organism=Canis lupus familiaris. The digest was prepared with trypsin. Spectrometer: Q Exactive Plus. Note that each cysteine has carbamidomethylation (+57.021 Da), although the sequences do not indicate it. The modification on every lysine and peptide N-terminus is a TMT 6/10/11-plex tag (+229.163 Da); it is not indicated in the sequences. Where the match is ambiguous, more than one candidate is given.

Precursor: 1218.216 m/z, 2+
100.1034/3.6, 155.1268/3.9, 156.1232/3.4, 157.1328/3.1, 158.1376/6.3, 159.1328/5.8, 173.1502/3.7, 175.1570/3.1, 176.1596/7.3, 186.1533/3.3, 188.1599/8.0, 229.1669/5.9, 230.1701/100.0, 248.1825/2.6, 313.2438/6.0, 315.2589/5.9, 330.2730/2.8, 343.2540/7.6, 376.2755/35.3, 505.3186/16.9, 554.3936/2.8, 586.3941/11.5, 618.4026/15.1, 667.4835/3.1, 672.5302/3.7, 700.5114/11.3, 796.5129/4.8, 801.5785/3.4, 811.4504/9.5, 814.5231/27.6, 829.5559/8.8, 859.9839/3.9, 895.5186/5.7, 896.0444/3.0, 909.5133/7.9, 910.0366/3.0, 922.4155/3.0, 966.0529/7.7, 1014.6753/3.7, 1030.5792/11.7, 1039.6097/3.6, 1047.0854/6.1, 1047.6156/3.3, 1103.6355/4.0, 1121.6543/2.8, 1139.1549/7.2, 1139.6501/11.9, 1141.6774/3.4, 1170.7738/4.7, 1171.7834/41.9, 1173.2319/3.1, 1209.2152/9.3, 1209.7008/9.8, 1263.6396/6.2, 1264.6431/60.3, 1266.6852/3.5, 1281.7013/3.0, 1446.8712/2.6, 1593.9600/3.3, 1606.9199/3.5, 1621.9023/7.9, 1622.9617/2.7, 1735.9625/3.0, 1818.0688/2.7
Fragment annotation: {"376.2755": "y1 +K", "505.3186": "y2 +E", "618.4026": "y3 +L", "814.5231": "y5 +PV", "1171.7834": "y6 +K", "586.3941": "y6^2", "1047.0854": "y11^2", "343.2540": "b1 +L", "700.5114": "b2 +K", "829.5559": "b3 +E", "1264.6431": "b6 +CCD", "1621.9023": "b7 +K", "811.4504": "b7^2", "859.9839": "b8^2 +P", "909.5133": "b9^2 +V", "966.0529": "b10^2 +L", "1030.5792": "b11^2 +E", "796.5129": "y5-H2O", "315.2589": "a1", "1209.2152": "parent-H2O^2", "1209.7008": "parent-NH3^2", "230.1701": "intact tag"}
Rank 1: LKECCDKPVLEK
Probability correct: 0.99
Other candidates: -
Mods: only the fixed ones; Formula: C96[13C]16H191N21[15N]4O29S2; Bond coverage: 9 of 11; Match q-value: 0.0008; Species: Canis lupus